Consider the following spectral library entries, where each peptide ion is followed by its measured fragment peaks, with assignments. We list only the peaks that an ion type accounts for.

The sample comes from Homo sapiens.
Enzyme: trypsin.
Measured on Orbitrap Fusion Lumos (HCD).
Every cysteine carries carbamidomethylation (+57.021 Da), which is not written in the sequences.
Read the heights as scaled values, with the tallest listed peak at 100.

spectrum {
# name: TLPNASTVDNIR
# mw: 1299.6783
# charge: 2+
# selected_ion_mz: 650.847
No.	Ion m/z	height [%]	annotation
1	175.12	50	y1
2	187.14	100	a2
3	215.14	15	b2
4	283.14	41	internal PNA
5	402.25	38	y3
6	517.27	30	y4
7	535.27	10	y10-NH3 2+
8	543.78	33	y10 2+
9	616.34	30	y5
10	717.39	58	y6
11	804.42	81	y7
12	875.46	96	y8
13	972.48	16	y9-NH3
14	989.50	90	y9
15	1069.53	12	y10-NH3
16	1086.56	89	y10
}
Confidence: 99%